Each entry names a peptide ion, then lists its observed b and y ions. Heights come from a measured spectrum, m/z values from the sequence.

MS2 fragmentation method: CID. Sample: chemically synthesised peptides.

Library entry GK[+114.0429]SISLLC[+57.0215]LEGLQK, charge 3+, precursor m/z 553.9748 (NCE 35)
275.171	11	y2
300.167	18	b2
344.205	21	y6²⁺
350.703	4	b6²⁺
387.199	11	b3
388.255	12	y3
407.245	53	b7²⁺
424.221	100	y7²⁺
445.277	97	y4
480.763	36	y8²⁺
487.260	67	b8²⁺
500.283	19	b4
537.305	10	y9²⁺
543.802	43	b9²⁺
574.320	96	y5
580.821	16	y10²⁺
587.315	20	b5
608.324	52	b10²⁺
637.363	14	y11²⁺
680.879	10	y12²⁺
687.404	83	y6
693.376	18	b12²⁺
700.399	70	b6
757.406	50	b13²⁺
801.948	2	y13²⁺
813.483	46	b7
847.434	85	y7
960.518	4	y8
973.514	11	b8
1086.598	2	b9

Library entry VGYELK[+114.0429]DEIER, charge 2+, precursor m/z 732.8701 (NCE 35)
304.162	17	y2
320.160	5	b3
417.246	19	y3
449.203	13	b4
452.230	3	y6²⁺
460.230	2	b7²⁺
508.772	14	y7²⁺
546.288	35	y4
562.287	12	b5
573.293	6	y8²⁺
645.814	6	b10²⁺
654.825	60	y9²⁺
661.315	100	y5
683.336	38	y10²⁺
804.425	38	b6
903.453	93	y6
919.452	17	b7
1016.537	62	y7
1048.495	11	b8
1145.580	23	y8
1161.579	16	b9
1290.621	12	b10
1308.643	2	y9
1365.664	2	y10

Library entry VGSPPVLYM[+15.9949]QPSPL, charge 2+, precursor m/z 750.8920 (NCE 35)
229.155	14	y2
244.129	3	b3
316.187	6	y3
341.182	2	b4
413.239	15	y4
537.303	38	b6
541.298	25	y5
650.387	82	b7
688.333	35	y6
813.451	23	b8
851.397	100	y7
960.486	26	b9
964.481	51	y8
1063.549	2	y9
1088.544	19	b10
1160.602	5	y10
1272.629	32	b12

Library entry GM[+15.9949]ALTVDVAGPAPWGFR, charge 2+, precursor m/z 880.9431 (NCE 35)
276.101	4	b3
322.187	2	y2
379.209	16	y3
389.185	4	b4
444.230	1	y8²⁺
490.233	6	b5
529.283	1	y10²⁺
565.288	3	y4
589.301	7	b6
636.330	3	y12²⁺
662.341	52	y5
704.328	8	b7
733.378	4	y6
743.396	11	y14²⁺
778.915	3	y15²⁺
803.397	24	b8
830.431	72	y7
852.432	9	y16²⁺
887.452	100	y8
931.455	23	b10
958.489	79	y9
1057.558	19	y10
1099.545	21	b12
1172.585	49	y11
1196.598	1	b13
1271.653	18	y12
1372.701	21	y13
1382.677	10	b14
1439.699	3	b15
1485.785	2	y14
1556.822	2	y15
1586.767	6	b16

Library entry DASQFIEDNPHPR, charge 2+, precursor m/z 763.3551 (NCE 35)
272.172	48	y2
274.103	2	b3
402.162	6	b4
409.231	9	y3
432.702	1	y7²⁺
489.244	3	y8²⁺
506.283	81	y4
549.230	32	b5
562.778	7	y9²⁺
620.326	75	y5
626.807	16	y10²⁺
627.773	2	b11²⁺
662.314	21	b6
670.323	44	y11²⁺
676.299	3	b12²⁺
705.842	28	y12²⁺
735.353	48	y6
791.357	8	b7
864.396	100	y7
906.384	17	b8
977.480	72	y8
1020.427	14	b9
1117.480	3	b10
1124.548	52	y9
1252.607	5	y10
1254.539	71	b11
1351.591	3	b12

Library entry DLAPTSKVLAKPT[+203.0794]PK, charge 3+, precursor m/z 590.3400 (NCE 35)
229.118	26	b2
244.166	1	y2
300.155	11	b3
422.742	4	y6²⁺
548.293	1	y3
636.382	1	y10²⁺
645.345	11	y4
686.906	6	y11²⁺
735.432	100	y12²⁺
770.951	46	y13²⁺
773.440	1	y5
812.451	2	b8
844.477	2	y6
925.535	2	b9
996.572	4	b10
1124.667	2	b11

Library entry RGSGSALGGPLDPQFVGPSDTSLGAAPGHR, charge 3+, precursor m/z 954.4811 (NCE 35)
466.252	22	y4
483.759	3	y10²⁺
516.253	2	b6
534.775	1	b12²⁺
537.289	10	y5
583.302	1	b13²⁺
608.326	4	y6
629.337	7	b7
633.315	9	y13²⁺
647.331	6	b14²⁺
661.826	10	y14²⁺
665.348	20	y7
686.358	4	b8
711.360	8	y15²⁺
720.865	18	b15²⁺
743.379	7	b9
770.399	11	b16²⁺
778.432	7	y8
784.894	6	y16²⁺
798.910	6	b17²⁺
840.432	2	b10
848.924	1	y17²⁺
865.464	8	y9
890.952	2	b19²⁺
897.450	100	y18²⁺
966.512	8	y10
998.990	2	b21²⁺
1042.506	2	b22²⁺
1060.032	3	y21²⁺
1068.543	85	b12
1081.538	5	y11
1088.543	2	y22²⁺
1099.048	2	b23²⁺
1117.053	2	y23²⁺
1127.559	5	b24²⁺
1163.077	8	b25²⁺
1168.571	2	y12
1198.596	12	b26²⁺
1252.630	1	y26²⁺
1265.623	19	y13
1293.655	7	b14
1322.645	41	y14
1324.657	7	y28²⁺
1344.162	3	b29²⁺
1421.713	8	y15
1440.723	5	b15
1539.791	14	b16
1568.782	2	y16
1596.813	6	b17
1793.893	1	y18

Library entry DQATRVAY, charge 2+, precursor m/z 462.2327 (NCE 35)
182.081	74	y1
244.093	47	b2
253.118	23	y2
315.130	15	b3
336.177	3	b6²⁺
352.187	7	y3
371.696	42	b7²⁺
404.719	4	y7²⁺
416.178	7	b4
508.288	9	y4
572.279	10	b5
609.336	28	y5
671.347	31	b6
680.373	87	y6
742.384	100	b7

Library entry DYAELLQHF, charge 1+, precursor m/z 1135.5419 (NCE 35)
350.135	4	b3
431.204	8	y3
479.177	6	b4
544.288	12	y4
592.261	26	b5
657.372	19	y5
705.345	40	b6
786.414	9	y6
833.404	16	b7
857.452	12	y7
970.463	100	b8
1020.515	34	y8